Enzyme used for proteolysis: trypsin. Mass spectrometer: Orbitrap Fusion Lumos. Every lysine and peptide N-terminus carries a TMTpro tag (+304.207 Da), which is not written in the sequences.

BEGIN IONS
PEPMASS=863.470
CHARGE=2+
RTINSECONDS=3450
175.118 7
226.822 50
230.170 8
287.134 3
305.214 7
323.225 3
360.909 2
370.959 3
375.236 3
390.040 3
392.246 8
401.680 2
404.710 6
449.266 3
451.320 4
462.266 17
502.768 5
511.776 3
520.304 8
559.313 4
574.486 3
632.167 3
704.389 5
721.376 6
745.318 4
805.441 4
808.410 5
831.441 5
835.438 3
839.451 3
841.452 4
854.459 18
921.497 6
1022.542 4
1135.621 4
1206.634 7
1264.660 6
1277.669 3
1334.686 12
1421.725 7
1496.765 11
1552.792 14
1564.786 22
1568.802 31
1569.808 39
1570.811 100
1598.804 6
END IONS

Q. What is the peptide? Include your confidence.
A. SGASNSLTLESSLR (confident)

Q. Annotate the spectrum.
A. y1 = 175.118; y3 = 375.236; y4 = 462.266; y6 = 704.389; y7 = 805.441; y11 = 1206.634; y12 = 1277.669; y13 = 1334.686; b1 = 392.246; b2 = 449.266; b3 = 520.304; b5 = 721.376; b6 = 808.410; b7 = 921.497; b8 = 1022.542; b9 = 1135.621; b10 = 1264.660; precursor-H2O++ = 854.459; tag ion = 305.214